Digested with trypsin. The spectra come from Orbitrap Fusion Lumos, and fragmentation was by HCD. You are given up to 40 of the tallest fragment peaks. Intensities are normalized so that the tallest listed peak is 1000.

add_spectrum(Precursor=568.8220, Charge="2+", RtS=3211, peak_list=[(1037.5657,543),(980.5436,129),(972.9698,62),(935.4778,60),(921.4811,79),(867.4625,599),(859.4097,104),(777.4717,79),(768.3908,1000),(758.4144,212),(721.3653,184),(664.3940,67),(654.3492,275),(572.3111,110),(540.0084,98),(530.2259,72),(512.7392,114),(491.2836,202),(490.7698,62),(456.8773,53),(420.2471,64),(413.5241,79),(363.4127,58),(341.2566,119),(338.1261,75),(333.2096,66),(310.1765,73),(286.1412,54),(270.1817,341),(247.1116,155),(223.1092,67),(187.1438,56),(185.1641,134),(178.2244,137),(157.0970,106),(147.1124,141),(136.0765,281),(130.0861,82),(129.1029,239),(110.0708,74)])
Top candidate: VGLVNYASSVK (firm)
Mods: none
Formula: C51H85N13O16
Monoisotopic mass: 1135.6237 Da
Precursor mass error: +5.0 ppm
Intensity explained: 63%
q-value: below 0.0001
Precursor neutral mass: 1135.629 Da
Order not fixed by the main ion series: S9-V10
Labelled peaks: y1 (147.11) | y3 (333.21) | y4 (420.25) | y5 (491.28) | y6 (654.35) | y7 (768.39) | y8 (867.46) | y9 (980.54) | y9^2 (490.77) | y10 (1037.57) | b2 (157.10) | b3 (270.18) | y1-17 (130.09) | a2 (129.10) | imm(Y) (136.08)